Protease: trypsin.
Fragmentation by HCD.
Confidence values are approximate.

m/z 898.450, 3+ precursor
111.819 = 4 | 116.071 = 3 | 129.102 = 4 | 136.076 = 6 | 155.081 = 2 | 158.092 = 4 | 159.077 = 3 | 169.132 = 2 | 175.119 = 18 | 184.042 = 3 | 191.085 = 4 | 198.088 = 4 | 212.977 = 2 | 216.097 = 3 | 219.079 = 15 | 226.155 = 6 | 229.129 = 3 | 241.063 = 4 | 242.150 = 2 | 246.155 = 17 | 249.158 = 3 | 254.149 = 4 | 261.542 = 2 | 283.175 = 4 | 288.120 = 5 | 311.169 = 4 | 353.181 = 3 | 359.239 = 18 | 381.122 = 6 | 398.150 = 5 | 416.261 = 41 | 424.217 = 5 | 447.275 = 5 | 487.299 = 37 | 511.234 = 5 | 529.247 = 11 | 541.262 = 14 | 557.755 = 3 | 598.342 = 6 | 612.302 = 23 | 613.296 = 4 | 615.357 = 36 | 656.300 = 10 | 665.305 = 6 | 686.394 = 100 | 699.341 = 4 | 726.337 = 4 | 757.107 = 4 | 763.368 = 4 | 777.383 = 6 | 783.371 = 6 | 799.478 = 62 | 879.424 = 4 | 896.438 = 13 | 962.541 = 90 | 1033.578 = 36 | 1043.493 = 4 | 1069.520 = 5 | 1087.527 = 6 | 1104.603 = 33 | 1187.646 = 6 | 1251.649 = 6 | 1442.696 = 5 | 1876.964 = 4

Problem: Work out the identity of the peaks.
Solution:
y7 686.394
y9 962.541
y8 799.478
y4 416.261
y5 487.299
y6 615.357
y10 1033.578
int. PKDEAA 612.302
y3 359.239
y1 175.119
y2 246.155
int. SM 219.079
int. PKDEA 541.262
b6-H2O 529.247
b14-H2O(2+) 656.300
y12 1251.649
imm. Y 136.076
int. PK 226.155
y12-CH4SO 1187.646
b14(2+) 665.305
b15 1442.696
y1-NH3 158.092
b4-H2O 311.169
int. SM-CO 191.085
b3-H2O 198.088
y2-NH3 229.129
b3 216.097
int. GT 159.077
int. AGL 242.150

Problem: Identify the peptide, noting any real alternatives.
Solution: GGTLSMPKDEAANGLM[Oxidation]AAYLAQAGLAR (confidence 99%)